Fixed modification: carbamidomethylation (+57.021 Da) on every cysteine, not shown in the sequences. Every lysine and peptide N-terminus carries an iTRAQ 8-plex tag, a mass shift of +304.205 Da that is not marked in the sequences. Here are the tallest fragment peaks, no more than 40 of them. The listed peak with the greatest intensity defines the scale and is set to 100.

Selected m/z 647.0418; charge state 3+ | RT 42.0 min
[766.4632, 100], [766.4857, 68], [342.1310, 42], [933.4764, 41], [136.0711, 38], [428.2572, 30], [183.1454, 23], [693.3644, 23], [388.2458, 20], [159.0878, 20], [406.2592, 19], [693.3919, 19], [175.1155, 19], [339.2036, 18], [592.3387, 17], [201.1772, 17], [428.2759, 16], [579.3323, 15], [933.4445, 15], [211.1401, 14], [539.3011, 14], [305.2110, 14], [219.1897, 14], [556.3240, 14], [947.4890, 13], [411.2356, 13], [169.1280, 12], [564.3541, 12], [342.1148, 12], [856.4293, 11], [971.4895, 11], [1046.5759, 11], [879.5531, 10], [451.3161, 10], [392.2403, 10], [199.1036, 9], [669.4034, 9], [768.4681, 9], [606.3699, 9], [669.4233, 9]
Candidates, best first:
* FPGAPQSALDISK - 90%
Formula: C74[13C]14H143N21[15N]2O25; Precursor error: -0.0 ppm; Intensity explained: 17%; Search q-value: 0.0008; Measured neutral mass: 1938.104 Da; Order not shown by the fragments: F1-A8, D10-S12
What each peak is: tag ion = 305.2110, y1 = 451.3161, y4 = 766.4632, y5 = 879.5531

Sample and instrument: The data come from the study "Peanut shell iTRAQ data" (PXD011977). The sample comes from Arachis hypogaea. Recorded for this sample: run type: fraction series; material: shell; extract: high-pH reversed-phase peptide fraction; itraq channels: mixed treatment conditions. Enzyme used for proteolysis: trypsin. The instrument was TripleTOF 5600.